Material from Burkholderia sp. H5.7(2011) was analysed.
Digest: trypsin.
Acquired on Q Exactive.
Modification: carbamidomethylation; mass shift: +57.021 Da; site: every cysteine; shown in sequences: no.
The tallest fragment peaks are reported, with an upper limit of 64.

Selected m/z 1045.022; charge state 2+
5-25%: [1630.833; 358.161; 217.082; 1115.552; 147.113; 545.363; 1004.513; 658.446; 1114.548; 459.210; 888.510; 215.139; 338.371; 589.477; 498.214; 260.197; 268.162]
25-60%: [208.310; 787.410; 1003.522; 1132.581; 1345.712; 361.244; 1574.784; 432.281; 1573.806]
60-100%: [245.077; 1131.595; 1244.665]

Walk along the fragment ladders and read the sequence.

Charge 2+ and m/z 1045.022 put the neutral mass of the precursor at 2088.029 Da.

y ions read from the C-terminal end; the starting point is water plus a proton (19.018):
y1 147.113: +128.095 = K
y2 260.197: +113.084 = L/I
y3 361.244: +101.047 = T
y4 432.281: +71.037 = A
y5 545.363: +113.082 = L/I
y6 658.446: +113.083 = L/I
y8 888.510: +230.064 = tentatively D + D
y9 1003.522: +115.012 = D
y10 1131.595: +128.073 = Q
y11 1244.665: +113.070 = L/I
y12 1345.712: +101.047 = T
y14 1573.806: +228.094 = possibly D + L/I, or E + V, or M + P, or N + N
y15 1630.833: +57.027 = G
What remains between the final y ion and the whole peptide (MH+)? 458.20 = unidentified residues

b-ion ladder, read starting at the N-terminus, from a single proton (1.007):
b2 245.077: +244.070 = possibly D + E, or M(+15.99) + P
b3 358.161: +113.084 = L/I
b4 459.210: +101.049 = T

What the steps support is [gap 244.070]LTG[gap 228.094]TLQD[gap 230.064]LLATLK; they leave the rest open. Each L may be isoleucine.

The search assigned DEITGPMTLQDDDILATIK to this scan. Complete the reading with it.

Gap 244.070 -> DE (244.070)
Gap 228.094 -> PM (228.093)
Gap 230.064 -> DD (230.054)
Peptide mass: 2088.030 Da (calculated).

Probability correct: 99%
Annotated peaks: 147.11 -> y_1, 215.14 -> int. IT, 217.08 -> a_2, 245.08 -> b_2, 260.20 -> y_2, 358.16 -> b_3, 361.24 -> y_3, 432.28 -> y_4, 459.21 -> b_4, 498.21 -> b_5-H2O, 545.36 -> y_5, 658.45 -> y_6, 787.41 -> y_14++, 888.51 -> y_8, 1003.52 -> y_9, 1114.55 -> y_10-NH3, 1115.55 -> y_10-NH3 iso1, 1131.60 -> y_10, 1244.67 -> y_11, 1345.71 -> y_12, 1573.81 -> y_14, 1630.83 -> y_15